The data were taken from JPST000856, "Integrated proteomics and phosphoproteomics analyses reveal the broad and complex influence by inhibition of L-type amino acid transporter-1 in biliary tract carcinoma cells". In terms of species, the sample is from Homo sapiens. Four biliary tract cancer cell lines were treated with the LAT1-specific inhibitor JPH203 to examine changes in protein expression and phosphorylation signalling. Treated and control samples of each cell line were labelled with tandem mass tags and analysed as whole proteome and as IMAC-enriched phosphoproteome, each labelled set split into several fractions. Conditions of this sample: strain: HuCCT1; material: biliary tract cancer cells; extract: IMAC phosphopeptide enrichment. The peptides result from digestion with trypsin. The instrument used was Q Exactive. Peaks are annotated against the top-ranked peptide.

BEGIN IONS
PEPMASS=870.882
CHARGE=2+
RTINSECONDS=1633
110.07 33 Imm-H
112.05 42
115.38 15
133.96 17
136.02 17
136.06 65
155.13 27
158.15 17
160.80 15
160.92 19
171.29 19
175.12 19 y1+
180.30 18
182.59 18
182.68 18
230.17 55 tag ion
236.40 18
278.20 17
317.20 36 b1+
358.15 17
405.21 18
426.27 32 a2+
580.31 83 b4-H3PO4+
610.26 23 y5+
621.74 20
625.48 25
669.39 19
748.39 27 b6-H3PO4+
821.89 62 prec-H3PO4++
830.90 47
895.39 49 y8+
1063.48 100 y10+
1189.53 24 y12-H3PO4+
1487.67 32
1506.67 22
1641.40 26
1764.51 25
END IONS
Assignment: [TMT6plex]-SHGS[Phospho]PAPSTSSTC[Carbamidomethyl]R - 0.90
Molecular formula: C63[13C]4H111N21[15N]O28PS
Theoretical neutral mass: 1739.7501 Da
Share of listed intensity explained: 48%
Backbone bonds with an ion: 5 of 13
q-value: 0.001
Protein match: Dual specificity calcium/calmodulin-dependent 3',5'-cyclic nucleotide phosphodiesterase 1C (PDE1C, Q14123)
Organism: Homo sapiens
Order not shown by the fragments: H2-S4, P5-A6, P7-T9, S10-C13